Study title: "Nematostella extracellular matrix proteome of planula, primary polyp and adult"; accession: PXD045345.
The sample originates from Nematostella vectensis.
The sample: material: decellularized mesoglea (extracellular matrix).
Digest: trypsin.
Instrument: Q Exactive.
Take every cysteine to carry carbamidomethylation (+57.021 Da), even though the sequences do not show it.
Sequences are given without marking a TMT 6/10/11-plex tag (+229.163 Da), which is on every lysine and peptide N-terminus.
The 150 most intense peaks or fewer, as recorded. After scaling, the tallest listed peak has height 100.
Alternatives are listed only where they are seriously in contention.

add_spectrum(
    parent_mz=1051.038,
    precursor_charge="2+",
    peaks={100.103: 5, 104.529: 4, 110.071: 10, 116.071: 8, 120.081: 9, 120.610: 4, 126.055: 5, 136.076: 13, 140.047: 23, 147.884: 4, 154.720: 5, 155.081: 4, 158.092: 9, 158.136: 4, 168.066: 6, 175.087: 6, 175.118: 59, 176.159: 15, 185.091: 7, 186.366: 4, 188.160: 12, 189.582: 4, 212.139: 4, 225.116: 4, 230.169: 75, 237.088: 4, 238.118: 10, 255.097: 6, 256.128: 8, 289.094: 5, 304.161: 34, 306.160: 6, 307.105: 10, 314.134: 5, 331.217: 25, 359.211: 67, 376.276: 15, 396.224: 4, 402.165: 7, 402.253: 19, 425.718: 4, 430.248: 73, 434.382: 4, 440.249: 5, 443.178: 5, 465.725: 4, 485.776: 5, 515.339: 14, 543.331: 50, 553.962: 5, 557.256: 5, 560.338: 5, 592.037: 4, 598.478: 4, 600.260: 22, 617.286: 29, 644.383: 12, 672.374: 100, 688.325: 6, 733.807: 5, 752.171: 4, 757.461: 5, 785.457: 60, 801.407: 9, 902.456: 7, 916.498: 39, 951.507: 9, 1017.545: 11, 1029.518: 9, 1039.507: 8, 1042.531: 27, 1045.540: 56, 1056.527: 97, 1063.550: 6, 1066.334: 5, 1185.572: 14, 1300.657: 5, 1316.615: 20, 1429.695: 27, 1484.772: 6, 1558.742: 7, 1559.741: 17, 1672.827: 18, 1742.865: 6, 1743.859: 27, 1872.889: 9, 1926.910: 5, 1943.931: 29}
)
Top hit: EALELMEPGTLAPSEER
Chance of being right: 0.99
Lower-ranked matches: none in contention
Modified residues: only the fixed ones
Matched intensity: 73%
Bonds covered: 13 of 16
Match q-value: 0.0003
From protein: Dynein heavy chain, cytoplasmic (NEMVEDRAFT_v1g241316, A7RXA1)
Protein's organism: Nematostella vectensis
Measured neutral mass: 2100.061 Da
Stretches of unproven order: P8-G9, P13-E15
Annotation: b4 = 672.374, y10 = 1056.527, cleaved tag = 230.169, b2 = 430.248, b1 = 359.211, b5 = 785.457, y1 = 175.118, b7 = 1045.540, b3 = 543.331, b6 = 916.498, y2 = 304.161, y5 = 617.286, y13 = 1429.695, precursor-NH3^2 = 1042.531, a1 = 331.217, y5-NH3 = 600.260, y12 = 1316.615, a2 = 402.253, y11 = 1185.572, a3 = 515.339, a4 = 644.383, a7 = 1017.545, internal PGT-H2O = 238.118, y7 = 801.407, y1-NH3 = 158.092, internal PGT = 256.128, y10-NH3 = 1039.507, internal PS = 185.091, y14 = 1558.742, y8 = 902.456, y16 = 1742.865, y6 = 688.325, b12 = 1484.772, internal PGTLA = 440.249, b10 = 1300.657, internal PSE = 314.134, a5 = 757.461, internal PSEE = 443.178, internal PG = 155.081